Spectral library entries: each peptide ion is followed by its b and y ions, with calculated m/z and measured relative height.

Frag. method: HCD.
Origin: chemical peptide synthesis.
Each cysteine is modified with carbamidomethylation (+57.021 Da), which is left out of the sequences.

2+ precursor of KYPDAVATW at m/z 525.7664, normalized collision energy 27
205.0972 100 y_1
292.1656 12 b_2
306.1448 72 y_2
337.6790 3 b_6^2
373.1976 7 b_7^2
377.1819 7 y_3
423.7214 5 b_8^2
476.2504 1 y_4
504.2453 3 b_4
547.2875 2 y_5
575.2824 11 b_5
674.3508 36 b_6
745.3879 61 b_7
759.3672 7 y_7
846.4356 72 b_8

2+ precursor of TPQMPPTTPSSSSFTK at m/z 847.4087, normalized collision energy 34
147.1128 36 y_1
199.1077 15 b_2
248.1605 9 y_2
327.1663 29 b_3
458.2068 15 b_4
618.8090 28 y_12^2
840.4098 32 y_8
1042.5051 10 y_10
1139.5579 16 y_11
1236.6107 100 y_12

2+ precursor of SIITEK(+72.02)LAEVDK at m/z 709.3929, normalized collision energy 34
147.1128 28 y_1
201.1234 91 b_2
262.1397 28 y_2
314.2074 24 b_3
361.2082 22 y_3
415.2551 8 b_4
437.7477 2 y_7^2
490.2508 28 y_4
544.2977 19 b_5
552.7928 6 y_9^2
561.2878 49 y_5
609.3348 2 y_10^2
674.3719 49 y_6
874.4880 47 y_7
1003.5306 38 y_8
1104.5782 100 y_9
1156.6460 20 b_10
1217.6624 45 y_10

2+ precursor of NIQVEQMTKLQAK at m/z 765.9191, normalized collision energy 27
147.1128 13 y_1
218.1499 27 y_2
228.1343 48 b_2
346.2085 22 y_3
356.1928 71 b_3
455.2613 29 b_4
459.2926 25 y_4
538.7921 2 y_9^2
584.3038 12 b_5
587.3875 14 y_5
588.3263 9 y_10^2
593.3184 2 b_10^2
652.3556 100 y_11^2
657.3477 6 b_11^2
688.4352 20 y_6
692.8663 3 b_12^2
708.8976 23 y_12^2
712.3624 11 b_6
819.4757 21 y_7
843.4029 11 b_7
944.4506 8 b_8
947.5342 36 y_8
1072.5455 6 b_9
1076.5769 84 y_9
1175.6453 71 y_10
1185.6296 15 b_10
1303.7039 40 y_11
1313.6882 14 b_11
1384.7253 3 b_12

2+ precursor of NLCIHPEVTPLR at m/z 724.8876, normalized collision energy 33
175.1190 21 y_1
228.1343 20 b_2
385.2558 5 y_3
388.1649 28 b_3
406.2372 5 y_7^2
474.7667 8 y_8^2
486.3035 6 y_4
501.2490 4 b_4
585.3719 10 y_5
611.3240 8 y_10^2
638.3079 12 b_5
667.8661 5 y_11^2
714.4145 5 y_6
811.4672 100 y_7
948.5261 41 y_8
1061.6102 16 y_9
1221.6409 13 y_10

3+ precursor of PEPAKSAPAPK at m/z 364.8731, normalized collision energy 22
147.1128 10 y_1
206.6314 41 y_4^2
227.1026 56 b_2
242.1499 7 y_5^2
244.1656 62 y_2
262.1474 14 b_5^2
285.6659 5 y_6^2
305.6634 20 b_6^2
315.2027 8 y_3
324.1554 5 b_3
341.1819 54 b_7^2
349.7134 5 y_7^2
385.2320 3 y_8^2
389.7083 7 b_8^2
395.1925 55 b_4
412.2554 90 y_4
425.2269 30 b_9^2
433.7584 100 y_9^2
473.7533 13 b_10^2
483.2926 22 y_5
523.2875 22 b_5
570.3246 56 y_6
681.3566 3 b_7
698.4196 8 y_7
769.4567 3 y_8

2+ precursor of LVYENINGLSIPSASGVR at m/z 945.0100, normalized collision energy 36
175.1190 16 y_1
213.1598 23 b_2
274.1874 2 y_2
331.2088 7 y_3
376.2231 7 b_3
418.2408 6 y_4
489.2780 4 y_5
505.2657 5 b_4
576.3100 4 y_6
619.3086 5 b_5
673.3628 100 y_7
732.3926 4 b_6
786.4468 15 y_8
873.4789 44 y_9
986.5629 11 y_10
1043.5844 36 y_11
1157.6273 65 y_12
1270.7114 14 y_13
1384.7543 13 y_14
1513.7969 6 y_15
1676.8602 4 y_16

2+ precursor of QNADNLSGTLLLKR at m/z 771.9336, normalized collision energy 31
175.1190 25 y_1
243.1088 19 b_2
303.2139 14 y_2
314.1459 9 b_3
416.2980 18 y_3
429.1729 5 b_4
444.2873 2 y_8^2
500.8293 2 y_9^2
529.3820 12 y_4
543.2158 5 b_5
557.8508 8 y_10^2
615.3643 5 y_11^2
642.4661 8 y_5
650.8828 9 y_12^2
656.2998 2 b_6
707.9042 9 y_13^2
743.5138 9 y_6
800.5353 43 y_7
887.5673 100 y_8
1000.6514 26 y_9
1014.4850 3 b_10
1114.6942 27 y_10
1127.5691 2 b_11
1229.7212 25 y_11
1240.6532 1 b_12
1300.7583 23 y_12
1414.8013 2 y_13

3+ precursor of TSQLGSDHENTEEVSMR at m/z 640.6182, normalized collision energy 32
175.1190 17 y_1
189.0870 22 b_2
306.1594 4 y_2
317.1456 13 b_3
393.1915 25 y_3
430.2296 5 b_4
478.2094 3 b_9^2
483.2215 5 y_8^2
492.2599 23 y_4
535.2309 18 b_10^2
585.7547 1 b_11^2
621.3025 30 y_5
673.7857 8 y_11^2
745.8124 100 y_13^2
750.3451 17 y_6
802.3545 76 y_14^2
851.3928 16 y_7
866.3838 11 y_15^2
909.8998 13 y_16^2
965.4357 28 y_8
1094.4783 24 y_9
1231.5372 5 y_10
1346.5641 2 y_11
1433.5962 1 y_12
1490.6176 2 y_13

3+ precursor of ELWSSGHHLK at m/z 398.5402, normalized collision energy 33
147.1128 97 y_1
199.1315 10 y_3^2
243.1339 12 b_2
260.1969 45 y_2
267.6610 27 y_4^2
296.1717 23 y_5^2
339.6877 80 y_6^2
383.2037 91 y_7^2
397.2558 77 y_3
476.2434 7 y_8^2
534.3147 22 y_4
591.3362 62 y_5
678.3682 72 y_6
765.4002 100 y_7

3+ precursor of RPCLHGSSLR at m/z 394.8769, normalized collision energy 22
175.1190 7 y_1
207.5995 4 b_3^2
254.1611 3 b_2
288.2030 2 y_2
328.6774 24 y_6^2
332.6710 54 b_5^2
361.1818 15 b_6^2
375.2350 4 y_3
385.2194 2 y_7^2
404.6978 5 b_7^2
414.1918 8 b_3
448.2138 4 b_8^2
462.2671 17 y_4
465.2347 2 y_8^2
504.7558 2 b_9^2
513.7611 16 y_9^2
519.2885 100 y_5
527.2759 34 b_4
656.3475 7 y_6
664.3348 1 b_5

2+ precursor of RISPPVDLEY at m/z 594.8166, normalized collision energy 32
182.0812 18 y_1
270.1924 2 b_2
276.1686 7 b_5^2
311.1237 2 y_2
325.7029 2 b_6^2
357.2245 10 b_3
383.2163 7 b_7^2
439.7584 6 b_8^2
454.2773 3 b_4
650.3984 16 b_6
765.4254 100 b_7
832.4087 2 y_7
878.5094 25 b_8
1007.5520 23 b_9

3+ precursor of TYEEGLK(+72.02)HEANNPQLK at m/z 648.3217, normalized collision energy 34
147.1128 50 y_1
260.1969 41 y_2
265.1183 100 b_2
394.1609 14 b_3
485.3082 94 y_4
525.7700 33 y_9^2
599.3511 16 y_5
625.8280 38 y_10^2
710.8808 42 y_12^2
713.3940 25 y_6
775.4021 34 y_13^2
784.4312 52 y_7
839.9234 93 y_14^2
913.4738 61 y_8
921.4550 14 y_15^2
1050.5327 99 y_9
1250.6488 17 y_10